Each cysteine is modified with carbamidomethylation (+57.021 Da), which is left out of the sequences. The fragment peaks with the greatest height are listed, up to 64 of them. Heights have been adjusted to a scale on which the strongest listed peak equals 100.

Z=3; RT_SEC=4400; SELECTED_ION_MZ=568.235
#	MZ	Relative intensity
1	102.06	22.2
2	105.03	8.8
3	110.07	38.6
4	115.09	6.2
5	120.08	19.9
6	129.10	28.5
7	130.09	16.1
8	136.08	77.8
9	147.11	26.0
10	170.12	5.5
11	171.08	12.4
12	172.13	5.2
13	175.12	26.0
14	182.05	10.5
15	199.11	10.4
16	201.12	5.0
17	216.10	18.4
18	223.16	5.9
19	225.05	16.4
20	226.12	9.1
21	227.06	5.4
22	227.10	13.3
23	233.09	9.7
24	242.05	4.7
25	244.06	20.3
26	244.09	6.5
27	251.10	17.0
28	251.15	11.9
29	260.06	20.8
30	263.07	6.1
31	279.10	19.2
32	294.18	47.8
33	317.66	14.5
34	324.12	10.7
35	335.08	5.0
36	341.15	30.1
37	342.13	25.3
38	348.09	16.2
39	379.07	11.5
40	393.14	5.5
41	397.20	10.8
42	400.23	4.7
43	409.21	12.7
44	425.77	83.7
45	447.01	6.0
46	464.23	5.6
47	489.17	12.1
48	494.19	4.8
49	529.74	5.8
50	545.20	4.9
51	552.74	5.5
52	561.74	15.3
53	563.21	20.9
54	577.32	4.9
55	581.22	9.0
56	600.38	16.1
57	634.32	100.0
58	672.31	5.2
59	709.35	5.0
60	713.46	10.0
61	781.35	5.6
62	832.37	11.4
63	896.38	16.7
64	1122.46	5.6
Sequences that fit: {"YDNTSPEDM[+15.9949]PQDFK": "confident"}
PTMs: oxidation on M9; Monoisotopic mass: 1701.6828 Da; Protein's organism: Homo sapiens; Precursor neutral mass: 1701.683 Da; Order taken from the database: Y1-D2, P6-E7, P10-Q11
Fragment matches: 102.06 (imm E), 120.08 (imm F), 129.10 (y1-H2O), 130.09 (y1-NH3), 136.08 (imm Y), 147.11 (y1), 199.11 (internal PE-CO), 216.10 (internal NT), 226.12 (internal PQ), 227.10 (internal PE), 251.10 (a2), 263.07 (internal DM[+15.9949]), 279.10 (b2), 294.18 (y2), 317.66 (y5++), 324.12 (internal PED-H2O), 341.15 (internal PQD), 342.13 (internal PED), 393.14 (b3), 409.21 (y3), 489.17 (internal PEDM[+15.9949]), 494.19 (b4), 529.74 (y9-CH4SO++), 552.74 (y9-H2O++), 561.74 (y9++), 563.21 (b5-H2O), 581.22 (b5), 634.32 (y5), 781.35 (y6), 896.38 (y7), 1122.46 (y9)

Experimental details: Origin (species): Homo sapiens. Recorded for this sample: method: Q Exactive, LC-MS/MS. Digestion: trypsin. Fragmented by HCD.